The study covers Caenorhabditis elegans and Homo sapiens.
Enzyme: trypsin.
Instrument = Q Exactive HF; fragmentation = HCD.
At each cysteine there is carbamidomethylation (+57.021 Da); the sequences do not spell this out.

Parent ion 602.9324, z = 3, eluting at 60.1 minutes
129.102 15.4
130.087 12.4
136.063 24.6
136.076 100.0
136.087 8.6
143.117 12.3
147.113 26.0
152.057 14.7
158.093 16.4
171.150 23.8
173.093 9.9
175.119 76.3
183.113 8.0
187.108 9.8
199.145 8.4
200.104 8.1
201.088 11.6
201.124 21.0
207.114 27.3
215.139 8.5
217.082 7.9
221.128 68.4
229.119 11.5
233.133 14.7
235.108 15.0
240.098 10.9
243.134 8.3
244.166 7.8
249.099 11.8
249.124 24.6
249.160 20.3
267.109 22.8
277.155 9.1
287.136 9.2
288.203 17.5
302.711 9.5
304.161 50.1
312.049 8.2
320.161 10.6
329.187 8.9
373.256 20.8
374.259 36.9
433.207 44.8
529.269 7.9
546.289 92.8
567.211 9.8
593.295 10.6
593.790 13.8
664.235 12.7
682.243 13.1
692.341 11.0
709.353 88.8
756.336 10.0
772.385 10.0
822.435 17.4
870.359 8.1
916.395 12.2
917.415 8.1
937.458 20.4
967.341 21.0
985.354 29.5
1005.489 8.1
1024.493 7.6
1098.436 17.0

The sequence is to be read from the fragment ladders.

The precursor m/z of 602.9324 at charge 3+ translates to a neutral mass of 1805.775 Da.

In the y series, reading runs from the C-terminus and begins at water plus a proton (19.018):
y1 175.119: +156.101 = R
y2 304.161: +129.042 = E
y3 433.207: +129.046 = E
y4 546.289: +113.082 = L/I
y5 709.353: +163.064 = Y
y6 822.435: +113.082 = L/I
y7 937.458: +115.023 = D
y8 1024.493: +87.035 = S
From the last y ion up to MH+: 782.29 = an unresolved gap

b series from the N-terminal end, starting value H+ (1.007):
b2 267.109: +266.102 = a mass that would fit E + H
b 567.211: +300.102 = an unresolved gap
b 682.243: +115.032 = D
b 985.354: +303.111 = an unresolved gap
b 1098.436: +113.082 = L/I

Joining the ladders at b 682.243 and y 1024.493: 101.05 = T

The steps fix <266.102><300.102>DTSDLYLEER, where a mass stands for residues that they leave open. L is written for L/I.

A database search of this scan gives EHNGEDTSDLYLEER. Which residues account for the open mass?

EH weighs 266.102, for the gap of 266.102.
NGE weighs 300.107, for the gap of 300.102.
Its calculated mass is 1805.770 Da, and the precursor gives 1805.775.

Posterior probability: 99%
Assigned peaks:
immonium Y 136.08
y4 546.29
y5 709.35
y1 175.12
y2 304.16
y3 433.21
b9 985.35
b2 267.11
internal DL-CO 201.12
b9-H2O 967.34
y7 937.46
internal LY-CO 249.16
y6 822.44
b10 1098.44
y1-NH3 158.09
b6 682.24
b6-H2O 664.24
b2-H2O 249.10
internal DL 229.12
b5 567.21
y2-NH3 287.14
internal LY 277.16
internal LE-CO 215.14
internal LE 243.13
internal DT 217.08
y4-NH3 529.27
y8 1024.49